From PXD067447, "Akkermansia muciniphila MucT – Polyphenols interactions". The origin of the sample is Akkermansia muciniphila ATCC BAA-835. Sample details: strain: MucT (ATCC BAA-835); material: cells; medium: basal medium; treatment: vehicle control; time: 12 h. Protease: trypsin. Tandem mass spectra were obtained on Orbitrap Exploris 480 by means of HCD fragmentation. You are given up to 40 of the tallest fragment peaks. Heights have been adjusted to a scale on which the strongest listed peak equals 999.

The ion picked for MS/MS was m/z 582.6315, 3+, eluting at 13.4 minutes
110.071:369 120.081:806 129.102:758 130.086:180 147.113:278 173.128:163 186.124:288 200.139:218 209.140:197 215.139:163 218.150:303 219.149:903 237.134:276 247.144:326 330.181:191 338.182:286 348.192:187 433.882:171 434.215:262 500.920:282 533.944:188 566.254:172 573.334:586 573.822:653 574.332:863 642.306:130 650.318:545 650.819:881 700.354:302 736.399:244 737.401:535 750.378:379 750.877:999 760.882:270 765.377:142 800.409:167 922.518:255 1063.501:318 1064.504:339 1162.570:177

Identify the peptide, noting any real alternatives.
FVTVHVTGGRTEDEAK
Certainty: very strong
Other contenders: none

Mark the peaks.
219.15 = a2, 120.08 = imm(F), 129.10 = y1-H2O, 650.32 = y12 2+, 750.38 = y14 2+, 110.07 = imm(H), 1064.50 = y10 isotope, 247.14 = b2, 1063.50 = y10, 218.15 = y2, 700.35 = b13 2+, 338.18 = internal-TVH, 147.11 = y1, 200.14 = y2-H2O, 330.18 = b3-H2O, 348.19 = b3, 130.09 = y1-NH3, 1162.57 = y11

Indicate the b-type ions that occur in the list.
b2, b3 and b13.

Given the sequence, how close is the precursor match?
The calculated m/z comes out at 582.6321, for an error of -1.0 ppm.

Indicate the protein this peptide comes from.
Arginine biosynthesis bifunctional protein ArgJ (argJ, B2UKZ7), residues 283 to 298.

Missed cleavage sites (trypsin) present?
1 missed, following R10.